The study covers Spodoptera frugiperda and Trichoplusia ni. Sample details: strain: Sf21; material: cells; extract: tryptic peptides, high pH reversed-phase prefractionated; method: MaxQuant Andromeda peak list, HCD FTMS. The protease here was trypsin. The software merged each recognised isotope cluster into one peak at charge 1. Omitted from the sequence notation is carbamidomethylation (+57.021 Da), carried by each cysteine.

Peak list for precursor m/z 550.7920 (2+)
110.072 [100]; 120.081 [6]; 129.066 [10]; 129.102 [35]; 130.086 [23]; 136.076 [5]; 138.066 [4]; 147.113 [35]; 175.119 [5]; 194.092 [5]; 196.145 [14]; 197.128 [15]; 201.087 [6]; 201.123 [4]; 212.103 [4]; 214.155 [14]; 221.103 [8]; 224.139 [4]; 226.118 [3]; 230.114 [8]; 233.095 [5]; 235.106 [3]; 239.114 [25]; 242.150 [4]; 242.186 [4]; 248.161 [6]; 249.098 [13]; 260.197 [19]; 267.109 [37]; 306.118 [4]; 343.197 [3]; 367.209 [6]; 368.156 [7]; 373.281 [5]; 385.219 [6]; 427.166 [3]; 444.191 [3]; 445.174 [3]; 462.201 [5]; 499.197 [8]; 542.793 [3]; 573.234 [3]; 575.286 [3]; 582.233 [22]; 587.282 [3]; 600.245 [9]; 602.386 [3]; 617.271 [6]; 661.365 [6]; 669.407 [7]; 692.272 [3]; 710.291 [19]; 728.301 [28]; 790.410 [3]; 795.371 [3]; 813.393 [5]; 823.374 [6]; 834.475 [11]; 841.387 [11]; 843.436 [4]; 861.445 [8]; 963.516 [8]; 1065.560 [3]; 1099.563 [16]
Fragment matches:
147.11  y1
260.20  y2
373.28  y3
602.39  y5
834.48  y7
963.52  y8
267.11  b2
368.16  b3
499.20  b4
600.25  b5
728.30  b6
841.39  b7
129.10  y1-H2O
130.09  y1-NH3
242.19  y2-H2O
249.10  b2-H2O
582.23  b5-H2O
710.29  b6-H2O
823.37  b7-H2O
239.11  a2
813.39  a7
212.10  internal TQ-H2O
214.16  internal QI-CO
230.11  internal TQ
233.10  internal TM
242.15  internal QI
343.20  internal TQI
462.20  internal TMTQ
110.07  imm(H)
Suggested sequence: HETMTQILK, 0.99
Chemical formula: C47H81N13O15S
Precursor mass error: -0.1 ppm
Intensity explained: 71%
Bonds covered: 8 of 8
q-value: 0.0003